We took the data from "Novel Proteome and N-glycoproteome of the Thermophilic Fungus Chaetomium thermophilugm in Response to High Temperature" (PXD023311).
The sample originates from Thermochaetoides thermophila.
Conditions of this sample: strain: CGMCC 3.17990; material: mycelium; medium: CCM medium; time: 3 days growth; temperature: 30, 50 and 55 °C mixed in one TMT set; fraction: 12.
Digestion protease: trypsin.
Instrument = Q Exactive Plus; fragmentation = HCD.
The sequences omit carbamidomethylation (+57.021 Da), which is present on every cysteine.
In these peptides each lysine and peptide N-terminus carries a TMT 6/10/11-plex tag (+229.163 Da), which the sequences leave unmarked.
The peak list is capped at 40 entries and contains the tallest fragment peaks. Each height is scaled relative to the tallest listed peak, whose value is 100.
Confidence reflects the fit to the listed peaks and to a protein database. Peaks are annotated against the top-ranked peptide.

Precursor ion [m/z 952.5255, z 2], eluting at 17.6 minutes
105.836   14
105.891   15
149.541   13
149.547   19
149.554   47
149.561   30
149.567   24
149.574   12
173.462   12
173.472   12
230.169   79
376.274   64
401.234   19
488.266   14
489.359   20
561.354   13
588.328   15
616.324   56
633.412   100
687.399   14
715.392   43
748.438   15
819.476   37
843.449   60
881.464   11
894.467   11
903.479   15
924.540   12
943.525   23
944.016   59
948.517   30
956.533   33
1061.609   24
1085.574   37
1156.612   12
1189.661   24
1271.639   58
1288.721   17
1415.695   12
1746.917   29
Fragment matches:
intact tag: 230.169
y1: 376.274
b2: 401.234
b3: 488.266
y2: 489.359
a4: 588.328
b4: 616.324
y4: 633.412
a5: 687.399
b5: 715.392
y5: 748.438
y6: 819.476
b6: 843.449
precursor-18^2: 943.525
precursor-17^2: 944.016
y7: 948.517
b7: 956.533
y8: 1061.609
b8: 1085.574
b9: 1156.612
y9: 1189.661
b10: 1271.639
y10: 1288.721
b12: 1415.695
Potential peptides:
- GNSQVQLEADGSIK (very high)
Backbone bonds with an ion: 11 of 13 | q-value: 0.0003 | Species: Chaetomium thermophilum